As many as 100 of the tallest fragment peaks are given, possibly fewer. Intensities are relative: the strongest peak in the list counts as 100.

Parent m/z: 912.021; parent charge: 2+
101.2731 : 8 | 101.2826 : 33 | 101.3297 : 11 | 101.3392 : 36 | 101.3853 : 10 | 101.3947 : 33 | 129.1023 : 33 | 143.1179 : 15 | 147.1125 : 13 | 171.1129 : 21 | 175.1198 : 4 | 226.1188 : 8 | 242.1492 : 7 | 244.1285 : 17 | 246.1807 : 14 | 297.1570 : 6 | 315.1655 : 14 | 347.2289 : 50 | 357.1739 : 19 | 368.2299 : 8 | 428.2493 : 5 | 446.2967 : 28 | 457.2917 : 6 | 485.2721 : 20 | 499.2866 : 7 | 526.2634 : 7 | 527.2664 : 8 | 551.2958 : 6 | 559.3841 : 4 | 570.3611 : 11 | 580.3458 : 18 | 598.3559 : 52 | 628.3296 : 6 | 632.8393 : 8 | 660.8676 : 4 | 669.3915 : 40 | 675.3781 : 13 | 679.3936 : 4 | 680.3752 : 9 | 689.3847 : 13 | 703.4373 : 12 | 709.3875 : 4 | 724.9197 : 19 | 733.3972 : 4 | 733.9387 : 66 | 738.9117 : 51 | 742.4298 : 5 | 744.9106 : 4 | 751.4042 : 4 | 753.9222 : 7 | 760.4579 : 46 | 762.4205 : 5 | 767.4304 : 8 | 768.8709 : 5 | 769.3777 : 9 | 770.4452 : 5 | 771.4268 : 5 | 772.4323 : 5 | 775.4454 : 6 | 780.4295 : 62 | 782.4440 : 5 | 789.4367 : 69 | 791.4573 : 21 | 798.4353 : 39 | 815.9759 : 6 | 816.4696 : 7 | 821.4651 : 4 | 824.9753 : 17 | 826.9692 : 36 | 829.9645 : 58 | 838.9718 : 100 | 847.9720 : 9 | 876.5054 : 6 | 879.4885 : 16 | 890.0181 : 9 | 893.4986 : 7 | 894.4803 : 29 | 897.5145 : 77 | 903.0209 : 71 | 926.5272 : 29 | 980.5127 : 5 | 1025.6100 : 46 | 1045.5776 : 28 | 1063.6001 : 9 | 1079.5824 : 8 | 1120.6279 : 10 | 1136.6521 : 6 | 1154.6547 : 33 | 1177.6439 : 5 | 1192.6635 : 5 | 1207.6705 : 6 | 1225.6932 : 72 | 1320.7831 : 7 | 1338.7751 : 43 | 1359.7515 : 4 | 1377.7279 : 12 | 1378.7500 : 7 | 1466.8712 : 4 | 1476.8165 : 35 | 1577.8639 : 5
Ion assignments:
* 147.1125 = y1
* 246.1807 = y2
* 347.2289 = y3
* 446.2967 = y4
* 559.3841 = y5
* 703.4373 = y7
* 760.4579 = y8
* 897.5145 = y9
* 1025.6100 = y10
* 1154.6547 = y11
* 1225.6932 = y12
* 1338.7751 = y13
* 1466.8712 = y14
* 733.9387 = y14(2+)
* 791.4573 = y15(2+)
* 826.9692 = y16(2+)
* 876.5054 = y17(2+)
* 171.1129 = b2
* 242.1492 = b3
* 357.1739 = b4
* 485.2721 = b5
* 598.3559 = b6
* 669.3915 = b7
* 798.4353 = b8
* 926.5272 = b9
* 1063.6001 = b10
* 1177.6439 = b12
* 632.8393 = b13(2+)
* 689.3847 = b14(2+)
* 1476.8165 = b15
* 738.9117 = b15(2+)
* 1577.8639 = b16
* 789.4367 = b16(2+)
* 838.9718 = b17(2+)
* 129.1023 = y1-H2O
* 1136.6521 = y11-H2O
* 1207.6705 = y12-H2O
* 782.4440 = y15-H2O(2+)
* 580.3458 = b6-H2O
* 780.4295 = b8-H2O
* 1045.5776 = b10-H2O
* 1359.7515 = b14-H2O
* 680.3752 = b14-H2O(2+)
* 829.9645 = b17-H2O(2+)
* 143.1179 = a2
* 570.3611 = a6
* 770.4452 = a8
* 903.0209 = p-H2O(2+)
* 244.1285 = int. DK
* 315.1655 = int. ADK
* 428.2493 = int. ADKL
Leading candidate: AVADKLAEKHGGSIVTVK (confident, 99%)
Monoisotopic mass: 1822.0312 Da | Intensity explained: 76% | Measured neutral mass: 1822.027 Da | Residues the ladder does not order: none

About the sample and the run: The biological source of the sample is Akkermansia muciniphila ATCC BAA-835. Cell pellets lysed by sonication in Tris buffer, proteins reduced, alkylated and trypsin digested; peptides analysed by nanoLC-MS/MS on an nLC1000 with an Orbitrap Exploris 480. Conditions of this sample: strain: MucT (ATCC BAA-835); material: cells; medium: basal medium; treatment: vehicle control; time: 21 h. The enzyme used for digestion was trypsin. Acquisition: HCD on Orbitrap Exploris 480.